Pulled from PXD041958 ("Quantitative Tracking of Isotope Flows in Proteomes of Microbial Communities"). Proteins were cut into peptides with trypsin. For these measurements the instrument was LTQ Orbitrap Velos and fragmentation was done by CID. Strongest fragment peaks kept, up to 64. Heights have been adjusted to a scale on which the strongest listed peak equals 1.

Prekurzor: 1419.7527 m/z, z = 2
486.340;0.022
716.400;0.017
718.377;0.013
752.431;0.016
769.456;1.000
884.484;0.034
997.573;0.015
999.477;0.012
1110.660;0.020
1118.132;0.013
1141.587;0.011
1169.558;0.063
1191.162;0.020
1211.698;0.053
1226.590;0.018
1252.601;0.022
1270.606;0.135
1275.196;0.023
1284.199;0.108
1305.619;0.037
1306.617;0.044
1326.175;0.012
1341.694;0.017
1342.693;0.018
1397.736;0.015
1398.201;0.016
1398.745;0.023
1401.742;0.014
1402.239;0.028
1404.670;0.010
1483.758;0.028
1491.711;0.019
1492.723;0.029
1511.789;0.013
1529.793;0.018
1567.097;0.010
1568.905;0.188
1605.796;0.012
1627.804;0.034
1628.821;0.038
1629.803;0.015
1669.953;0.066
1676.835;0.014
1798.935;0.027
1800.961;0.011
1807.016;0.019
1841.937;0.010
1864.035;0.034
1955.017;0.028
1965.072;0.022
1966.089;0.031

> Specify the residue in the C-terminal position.
R = arginine.

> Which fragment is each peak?
y4 486.340; y7 +PGE 769.456; y8 +D 884.484; y9 +L 997.573; y10 +L 1110.660; y11 +T 1211.698; y14 +PFI 1568.905; y15 +T 1669.953; y16 +H 1807.016; y17 +G 1864.035; y18 +T 1965.072; y22^2+ 1191.162; y24^2+ +GE 1284.199; b12 1169.558; b13 +T 1270.606; b16 +PFI 1627.804; b18 +TL 1841.937; b19 +L 1955.017; y7-NH3 752.431; y24-H2O^2+ 1275.196; b13-H2O 1252.601; b16 13C 1628.821; y18 13C 1966.089

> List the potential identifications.
GVDGEFGVLTGHTPFITLLDPGELVVR (99%)

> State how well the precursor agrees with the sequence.
Compared with the calculated m/z (1419.7554), the error amounts to -1.9 ppm.

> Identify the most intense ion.
m/z 769.456 is identified as y7, representing the last 7 residues (PGELVVR), charge 1+.